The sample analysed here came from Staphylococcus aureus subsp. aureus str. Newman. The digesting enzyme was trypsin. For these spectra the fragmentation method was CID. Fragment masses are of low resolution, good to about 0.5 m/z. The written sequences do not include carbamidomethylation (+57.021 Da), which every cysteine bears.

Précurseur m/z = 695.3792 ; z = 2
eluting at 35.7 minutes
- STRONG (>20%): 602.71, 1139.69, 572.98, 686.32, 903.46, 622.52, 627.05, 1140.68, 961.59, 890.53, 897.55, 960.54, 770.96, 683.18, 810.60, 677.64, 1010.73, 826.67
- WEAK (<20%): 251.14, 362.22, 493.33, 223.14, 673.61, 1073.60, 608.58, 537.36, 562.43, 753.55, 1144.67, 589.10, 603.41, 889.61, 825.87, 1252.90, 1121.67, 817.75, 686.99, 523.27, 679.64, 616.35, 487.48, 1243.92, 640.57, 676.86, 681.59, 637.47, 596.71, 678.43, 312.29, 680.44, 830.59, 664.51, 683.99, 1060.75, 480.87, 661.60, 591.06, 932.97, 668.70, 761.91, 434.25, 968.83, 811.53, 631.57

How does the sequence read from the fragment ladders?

The precursor's neutral mass is 1388.744 Da, given m/z 695.3792 and charge 2+.

Reading the y ions from the C-terminus, with water plus a proton (19.018) as the start:
y? 487.48: +468.46 = a gap, left open
y? 616.35: +128.87 = E
y? 753.55: +137.20 = H
y? 810.60: +57.05 = G
y? 897.55: +86.95 = S
y? 1010.73: +113.18 = L/I
y? 1139.69: +128.96 = E
y? 1252.90: +113.21 = L/I
The whole peptide (MH+) lies 136.85 above the last y ion, matching H

b ions in order from the N-terminus, measured from a proton (1.007):
b2 251.14: +250.13 = a gap that could be H + L/I, or S + Y
b4 493.33: +242.19 = a gap that could be E + L/I, or K/Q + N
b6 637.47: +144.14 = a gap that could be G + S
b8 903.46: +265.99 = a gap that could be E + H
b9 960.54: +57.08 = G
b10 1073.60: +113.06 = L/I
b11 1144.67: +71.07 = A
Step from the final b ion to the whole peptide (MH+ - H2O): 227.07 = a gap that could be A + R, or K/Q + V, or L/I + N

Combined: HLELSGHEGLA<227.07>. These steps give only the mass of each gap. I and L are not distinguished.

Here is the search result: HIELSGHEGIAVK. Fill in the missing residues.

Gap 227.07 -> VK (227.163)
Total: 1388.741 Da calculated, 1388.744 Da from the precursor.

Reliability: 99%
Assigned peaks: 487.48 is y5, 616.35 is y6, 753.55 is y7, 810.60 is y8, 897.55 is y9, 1010.73 is y10, 1139.69 is y11, 1252.90 is y12, 627.05 is y12(2+), 251.14 is b2, 493.33 is b4, 637.47 is b6, 903.46 is b8, 960.54 is b9, 1073.60 is b10, 537.36 is b10(2+), 1144.67 is b11, 572.98 is b11(2+), 622.52 is b12(2+), 1121.67 is y11-18, 362.22 is b3-18, 562.43 is b5-18, 223.14 is a2, 686.32 is prec-18(2+), 811.53 is y8 iso1, 1140.68 is y11 iso1